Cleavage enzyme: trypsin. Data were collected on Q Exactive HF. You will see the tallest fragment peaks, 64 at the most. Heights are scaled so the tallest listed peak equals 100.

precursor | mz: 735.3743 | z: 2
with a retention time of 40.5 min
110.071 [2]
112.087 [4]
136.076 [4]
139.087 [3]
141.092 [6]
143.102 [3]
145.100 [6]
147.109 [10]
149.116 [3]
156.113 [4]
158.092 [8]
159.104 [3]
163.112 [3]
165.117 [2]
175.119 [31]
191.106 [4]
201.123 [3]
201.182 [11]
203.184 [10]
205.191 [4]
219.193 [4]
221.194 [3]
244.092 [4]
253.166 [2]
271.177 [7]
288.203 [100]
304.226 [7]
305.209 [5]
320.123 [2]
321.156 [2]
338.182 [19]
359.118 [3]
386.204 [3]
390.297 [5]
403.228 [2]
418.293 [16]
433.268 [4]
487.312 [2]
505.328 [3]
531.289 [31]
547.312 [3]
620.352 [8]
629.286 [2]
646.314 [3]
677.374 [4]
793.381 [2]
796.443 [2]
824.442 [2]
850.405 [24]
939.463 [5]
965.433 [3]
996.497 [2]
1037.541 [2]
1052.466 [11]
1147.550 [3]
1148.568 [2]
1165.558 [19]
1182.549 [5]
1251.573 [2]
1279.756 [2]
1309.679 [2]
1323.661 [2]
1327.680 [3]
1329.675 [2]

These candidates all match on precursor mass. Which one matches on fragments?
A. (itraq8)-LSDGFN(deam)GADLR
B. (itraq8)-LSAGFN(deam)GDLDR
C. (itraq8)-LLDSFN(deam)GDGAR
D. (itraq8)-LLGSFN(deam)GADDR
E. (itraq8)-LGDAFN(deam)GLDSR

Answer: A, (itraq8)-LSDGFN(deam)GADLR. Matched b and y ions stand at 17 for A, 6 for B, 3 for C, 3 for D and 3 for E.

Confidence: 0.99
Assigned peaks: 175.119 y1, 288.203 y2, 403.228 y3, 531.289 y5, 646.314 y6, 793.381 y7, 850.405 y8, 965.433 y9, 1052.466 y10, 418.293 b1, 505.328 b2, 620.352 b3, 677.374 b4, 824.442 b5, 939.463 b6, 996.497 b7, 1182.549 b9, 158.092 y1-NH3, 271.177 y2-NH3, 386.204 y3-NH3, 629.286 y6-NH3, 487.312 b2-H2O, 390.297 a1, 796.443 a5, 244.092 internal N(deam)GA, 320.123 internal DGF, 359.118 internal N(deam)GAD, 112.087 R-NH3 immonium